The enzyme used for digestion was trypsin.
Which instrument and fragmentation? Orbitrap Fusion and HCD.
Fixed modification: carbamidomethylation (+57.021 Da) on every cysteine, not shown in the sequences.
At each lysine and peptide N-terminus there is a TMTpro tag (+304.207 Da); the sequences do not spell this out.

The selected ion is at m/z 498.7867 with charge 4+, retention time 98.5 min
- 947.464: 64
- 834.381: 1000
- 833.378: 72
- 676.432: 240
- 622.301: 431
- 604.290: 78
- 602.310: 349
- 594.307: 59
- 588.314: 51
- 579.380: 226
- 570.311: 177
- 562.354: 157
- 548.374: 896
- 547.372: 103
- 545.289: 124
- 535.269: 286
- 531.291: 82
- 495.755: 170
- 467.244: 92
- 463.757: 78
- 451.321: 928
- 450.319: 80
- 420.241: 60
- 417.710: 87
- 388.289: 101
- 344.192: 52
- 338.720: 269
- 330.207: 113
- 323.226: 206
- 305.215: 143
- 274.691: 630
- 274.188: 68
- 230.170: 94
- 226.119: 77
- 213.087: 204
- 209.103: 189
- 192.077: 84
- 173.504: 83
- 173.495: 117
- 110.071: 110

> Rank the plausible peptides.
AHSSM[+15.9949]VGVNLPQK
Chance of being right: 99%

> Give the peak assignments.
| m/z | ion |
|---|---|
| 110.071 | immonium H |
| 305.215 | intact tag |
| 330.207 | y3-NH3++ |
| 338.720 | y3++ |
| 344.192 | b4++ |
| 417.710 | b5++ |
| 451.321 | y1+ |
| 467.244 | b6++ |
| 495.755 | b7++ |
| 545.289 | b8++ |
| 562.354 | y2-NH3+ |
| 579.380 | y2+ |
| 602.310 | b9++ |
| 676.432 | y3+ |

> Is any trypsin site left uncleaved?
No site was missed.